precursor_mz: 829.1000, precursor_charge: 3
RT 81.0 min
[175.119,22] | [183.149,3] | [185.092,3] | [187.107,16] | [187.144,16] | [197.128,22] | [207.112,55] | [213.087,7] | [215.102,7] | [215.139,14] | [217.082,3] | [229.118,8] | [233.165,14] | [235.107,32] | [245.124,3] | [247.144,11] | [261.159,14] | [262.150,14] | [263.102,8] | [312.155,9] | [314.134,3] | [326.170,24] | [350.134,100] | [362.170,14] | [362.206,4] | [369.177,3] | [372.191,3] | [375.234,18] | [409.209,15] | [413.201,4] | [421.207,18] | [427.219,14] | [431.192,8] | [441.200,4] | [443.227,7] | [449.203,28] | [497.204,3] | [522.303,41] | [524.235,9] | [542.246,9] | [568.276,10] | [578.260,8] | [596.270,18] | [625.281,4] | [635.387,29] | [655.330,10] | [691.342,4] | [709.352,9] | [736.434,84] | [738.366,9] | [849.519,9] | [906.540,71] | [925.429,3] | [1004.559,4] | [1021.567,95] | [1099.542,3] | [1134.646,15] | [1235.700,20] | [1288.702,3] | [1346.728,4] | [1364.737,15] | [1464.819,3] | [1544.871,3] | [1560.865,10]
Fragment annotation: {"175.119": "y1", "262.150": "y2", "375.234": "y3", "522.303": "y4", "635.387": "y5", "736.434": "y6", "849.519": "y7", "906.540": "y8", "1021.567": "y9", "1134.646": "y10", "1235.700": "y11", "1364.737": "y12", "1560.865": "y14", "235.107": "b2", "350.134": "b3", "449.203": "b4", "596.270": "b5", "709.352": "b6", "925.429": "b8", "245.124": "y2-NH3", "1346.728": "y12-H2O", "431.192": "b4-H2O", "578.260": "b5-H2O", "691.342": "b6-H2O", "207.112": "a2", "421.207": "a4", "568.276": "a5", "185.092": "int. DP-CO", "187.107": "int. DV-CO", "187.144": "int. IT-CO", "197.128": "int. PV", "213.087": "int. DP", "215.102": "int. DV", "215.139": "int. IT", "217.082": "int. TD", "229.118": "int. VE", "233.165": "int. FI-CO", "247.144": "int. VF", "261.159": "int. FI", "263.102": "int. FD", "312.155": "int. DPV", "314.134": "int. TDP", "326.170": "int. PVE", "362.170": "int. FDV", "362.206": "int. FIT", "413.201": "int. TDPV", "427.219": "int. ITDP", "441.200": "int. DPVE", "655.330": "int. PVETID"}
Possible peptides:
1. SFDVFITDPVETIDGITLFLSR: near certain
Formula: C115H177N25O36
Monoisotopic mass: 2484.2788 Da
Mass error: -0.3 ppm
Matched intensity: 92%
Protein match: N(4)-bis(aminopropyl)spermidine synthase (bpsA, B5Y8E1)
Protein positions: 204-225
Neutral mass: 2484.278 Da
Residues whose order the peaks leave open: S1-F2, T7-D8, P9-V10

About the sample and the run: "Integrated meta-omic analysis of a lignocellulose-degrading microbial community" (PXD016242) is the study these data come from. The sample: organism: SEM1b microbial consortium (Ruminiclostridium thermocellum, Coprothermobacter proteolyticus, Methanothermobacter thermautotrophicus and others); material: cells from culture; medium: spruce cellulose medium; time: 13 h. Protease for the digest: trypsin. Measured on Q Exactive (HCD).